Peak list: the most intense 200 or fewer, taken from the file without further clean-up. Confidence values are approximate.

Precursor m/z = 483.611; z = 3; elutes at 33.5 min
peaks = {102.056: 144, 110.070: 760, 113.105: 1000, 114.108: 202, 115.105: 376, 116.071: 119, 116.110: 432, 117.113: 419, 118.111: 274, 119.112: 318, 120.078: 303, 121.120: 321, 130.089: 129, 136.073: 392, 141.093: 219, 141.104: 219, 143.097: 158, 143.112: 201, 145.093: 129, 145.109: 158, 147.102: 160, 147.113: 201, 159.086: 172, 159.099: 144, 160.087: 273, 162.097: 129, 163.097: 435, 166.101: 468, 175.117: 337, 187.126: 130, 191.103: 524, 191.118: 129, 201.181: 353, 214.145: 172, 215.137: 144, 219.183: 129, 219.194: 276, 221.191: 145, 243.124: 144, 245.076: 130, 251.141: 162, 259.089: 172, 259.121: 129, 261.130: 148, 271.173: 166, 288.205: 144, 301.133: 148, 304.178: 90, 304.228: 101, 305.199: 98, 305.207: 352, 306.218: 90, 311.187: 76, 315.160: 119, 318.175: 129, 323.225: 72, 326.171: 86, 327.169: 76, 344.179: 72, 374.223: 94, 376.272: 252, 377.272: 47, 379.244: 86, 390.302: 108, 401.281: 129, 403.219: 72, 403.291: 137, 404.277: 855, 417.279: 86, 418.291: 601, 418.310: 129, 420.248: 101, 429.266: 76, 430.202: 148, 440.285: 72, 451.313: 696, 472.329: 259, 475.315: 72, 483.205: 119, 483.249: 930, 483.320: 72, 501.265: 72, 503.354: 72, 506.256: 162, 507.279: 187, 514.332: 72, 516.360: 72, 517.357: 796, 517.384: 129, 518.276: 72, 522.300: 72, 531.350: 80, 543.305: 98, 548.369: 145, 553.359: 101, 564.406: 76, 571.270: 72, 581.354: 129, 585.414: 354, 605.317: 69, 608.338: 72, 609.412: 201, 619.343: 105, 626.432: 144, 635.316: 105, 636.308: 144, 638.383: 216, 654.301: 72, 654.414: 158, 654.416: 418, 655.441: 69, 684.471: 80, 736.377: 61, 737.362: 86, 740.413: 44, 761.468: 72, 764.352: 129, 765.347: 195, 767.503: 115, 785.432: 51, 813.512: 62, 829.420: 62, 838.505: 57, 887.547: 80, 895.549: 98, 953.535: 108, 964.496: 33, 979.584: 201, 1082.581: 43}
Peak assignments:
175.117 y1
288.205 y2
401.281 y3
472.329 y4
585.414 y5
684.471 y6
813.512 y7
507.279 b2
636.308 b3
765.347 b4
271.173 y2-17
113.105 reporter
114.108 reporter
115.105 reporter
116.110 reporter
117.113 reporter
118.111 reporter
119.112 reporter
121.120 reporter
Matches:
1. (+304.21)-SDEEVLALIR [fairly high]
Mods: an iTRAQ 8-plex tag on the N-terminus
Elemental formula: C56[13C]7H109N16[15N]O21
Theoretical neutral mass: 1447.8189 Da
Matched intensity: 22%
Protein: Methylmalonyl-CoA carboxyltransferase (TEU_04755, A0A097QT96)
Protein positions: 233-242

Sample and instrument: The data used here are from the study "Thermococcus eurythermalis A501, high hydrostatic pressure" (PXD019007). Organism: Thermococcus eurythermalis. Experimental condition: strain: A501; material: cells; medium: Thermococcales rich medium; genome: CP008887-CP008888. Proteins were subjected to digestion with trypsin. The experiment used TripleTOF 5600 as its mass spectrometer.